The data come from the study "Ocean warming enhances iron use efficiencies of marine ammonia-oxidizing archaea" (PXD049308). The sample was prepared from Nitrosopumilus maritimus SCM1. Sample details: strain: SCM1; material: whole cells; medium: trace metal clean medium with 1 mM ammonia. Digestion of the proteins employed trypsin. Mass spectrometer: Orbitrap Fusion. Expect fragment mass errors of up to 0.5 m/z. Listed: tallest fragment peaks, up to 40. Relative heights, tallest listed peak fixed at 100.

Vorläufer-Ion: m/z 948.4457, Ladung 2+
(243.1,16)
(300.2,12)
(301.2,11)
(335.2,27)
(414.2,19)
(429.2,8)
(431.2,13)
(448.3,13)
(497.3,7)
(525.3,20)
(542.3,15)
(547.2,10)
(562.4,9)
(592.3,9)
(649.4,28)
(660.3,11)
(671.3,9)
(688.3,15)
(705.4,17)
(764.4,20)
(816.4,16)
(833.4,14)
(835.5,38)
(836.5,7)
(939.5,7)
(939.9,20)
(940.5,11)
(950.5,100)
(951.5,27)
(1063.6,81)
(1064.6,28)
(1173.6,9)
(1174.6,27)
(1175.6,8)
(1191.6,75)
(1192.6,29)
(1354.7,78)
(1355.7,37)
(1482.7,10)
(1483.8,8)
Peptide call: IGENQYQIDADSNLGMK (confident)
Modifications: none
Formula: C79H126N22O30S
Precursor error: +2.0 ppm
Share of listed intensity explained: 88%
Taxon: Nitrosopumilus maritimus
Residues whose order the peaks leave open: I1-E3, G15-K17
Explained peaks: b3 (300.2) | y3 (335.2) | b4 (414.2) | y4-NH3 (431.2) | y4 (448.3) | b5-NH3 (525.3) | b5 (542.3) | y5 (562.4) | y6 (649.4) | b6-NH3 (688.3) | b6 (705.4) | y7 (764.4) | b7-NH3 (816.4) | b7 (833.4) | y8 (835.5) | y8 isotope (836.5) | p-H2O++ (939.5) | y9 (950.5) | y9 isotope (951.5) | y10 (1063.6) | y10 isotope (1064.6) | y11-H2O (1173.6) | y11-NH3 (1174.6) | y11-NH3 isotope (1175.6) | y11 (1191.6) | y11 isotope (1192.6) | y12 (1354.7) | y12 isotope (1355.7) | y13 (1482.7) | y13 isotope (1483.8)